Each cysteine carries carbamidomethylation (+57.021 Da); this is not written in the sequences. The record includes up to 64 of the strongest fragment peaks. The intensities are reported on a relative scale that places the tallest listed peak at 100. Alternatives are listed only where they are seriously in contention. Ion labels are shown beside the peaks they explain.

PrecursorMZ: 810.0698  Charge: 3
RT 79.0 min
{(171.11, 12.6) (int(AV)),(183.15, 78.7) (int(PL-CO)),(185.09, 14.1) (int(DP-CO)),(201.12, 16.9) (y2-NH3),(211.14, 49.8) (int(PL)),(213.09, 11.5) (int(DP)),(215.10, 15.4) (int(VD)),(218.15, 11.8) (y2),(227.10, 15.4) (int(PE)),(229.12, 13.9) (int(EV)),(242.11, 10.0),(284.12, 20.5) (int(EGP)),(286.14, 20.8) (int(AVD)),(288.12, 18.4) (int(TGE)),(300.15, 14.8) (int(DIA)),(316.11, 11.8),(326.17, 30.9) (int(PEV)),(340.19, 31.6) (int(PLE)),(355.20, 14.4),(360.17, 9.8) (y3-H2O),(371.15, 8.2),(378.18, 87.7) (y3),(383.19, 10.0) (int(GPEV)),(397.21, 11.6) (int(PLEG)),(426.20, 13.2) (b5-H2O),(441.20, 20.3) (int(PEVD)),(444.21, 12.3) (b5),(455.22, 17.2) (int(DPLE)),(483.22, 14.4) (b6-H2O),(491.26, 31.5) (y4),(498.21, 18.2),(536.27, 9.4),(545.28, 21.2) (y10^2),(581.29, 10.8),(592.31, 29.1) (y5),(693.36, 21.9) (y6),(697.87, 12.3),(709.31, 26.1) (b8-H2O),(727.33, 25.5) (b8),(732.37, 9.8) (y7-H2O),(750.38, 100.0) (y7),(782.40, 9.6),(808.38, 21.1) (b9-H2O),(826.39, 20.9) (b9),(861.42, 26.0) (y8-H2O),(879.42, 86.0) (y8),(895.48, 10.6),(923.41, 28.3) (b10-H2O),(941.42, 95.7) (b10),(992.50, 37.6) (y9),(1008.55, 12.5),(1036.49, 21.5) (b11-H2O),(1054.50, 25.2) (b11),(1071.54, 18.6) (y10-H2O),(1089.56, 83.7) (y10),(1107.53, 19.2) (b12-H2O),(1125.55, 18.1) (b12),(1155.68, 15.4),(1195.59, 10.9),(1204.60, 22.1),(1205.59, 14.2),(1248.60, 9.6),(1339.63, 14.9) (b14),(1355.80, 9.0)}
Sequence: VGTGEGPEVDIAVDPLEGTTICAK (confidence 98%)
Modifications: only the fixed ones

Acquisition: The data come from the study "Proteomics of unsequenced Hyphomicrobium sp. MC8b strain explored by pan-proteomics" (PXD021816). Species sampled: Hyphomicrobium sp. MC8b. Conditions of this sample: strain: MC8b; material: cells; medium: mineral minimal medium; time: exponential phase; genome: PRJEB40967. Cleaved with trypsin. The mass spectrometer was Q Exactive HF.